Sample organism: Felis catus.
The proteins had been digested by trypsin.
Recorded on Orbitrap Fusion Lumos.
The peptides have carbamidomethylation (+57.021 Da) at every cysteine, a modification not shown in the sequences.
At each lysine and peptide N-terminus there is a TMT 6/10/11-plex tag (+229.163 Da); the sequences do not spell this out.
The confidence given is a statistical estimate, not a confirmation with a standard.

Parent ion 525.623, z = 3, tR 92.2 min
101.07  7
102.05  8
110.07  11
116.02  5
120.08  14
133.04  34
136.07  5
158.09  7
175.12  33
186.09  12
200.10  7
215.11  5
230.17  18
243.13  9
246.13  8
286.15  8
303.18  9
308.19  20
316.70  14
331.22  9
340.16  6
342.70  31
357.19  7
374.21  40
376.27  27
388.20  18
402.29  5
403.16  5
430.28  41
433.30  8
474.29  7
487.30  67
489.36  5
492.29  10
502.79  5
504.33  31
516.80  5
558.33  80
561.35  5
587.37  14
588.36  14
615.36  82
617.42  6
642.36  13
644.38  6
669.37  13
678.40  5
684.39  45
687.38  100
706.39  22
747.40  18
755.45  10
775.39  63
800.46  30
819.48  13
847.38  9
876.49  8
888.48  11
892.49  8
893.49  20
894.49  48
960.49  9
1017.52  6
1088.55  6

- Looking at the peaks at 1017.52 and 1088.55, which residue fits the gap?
  A residue mass of 71.04, that of alanine (A), matches the observed gap of 71.03.

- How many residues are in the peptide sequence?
  A total of 12 residues.

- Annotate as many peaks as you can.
  175.12 is y1 +R, 303.18 is y2 +Q, 374.21 is y3 +A, 558.33 is y5 +AI, 687.38 is y6 +E, 800.46 is y7 +L, 960.49 is y8 +C, 331.22 is b1 +T, 430.28 is b2 +V, 487.30 is b3 +G, 615.36 is b4 +Q, 775.39 is b5 +C, 888.48 is b6 +L, 1017.52 is b7 +E, 1088.55 is b8 +A, 158.09 is y1-NH3, 286.15 is y2-NH3, 357.19 is y3-NH3, 669.37 is y6-H2O, 402.29 is a2, 587.37 is a4, 747.40 is a5, 186.09 is internal GQ, 200.10 is internal AQ, 243.13 is internal LE, 403.16 is internal CLE, 101.07 is imm(Q), 102.05 is imm(E), 133.04 is imm(C(cam)), 230.17 is whole tag

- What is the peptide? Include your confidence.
  TVGQCLEAIAQR - almost certain, 99%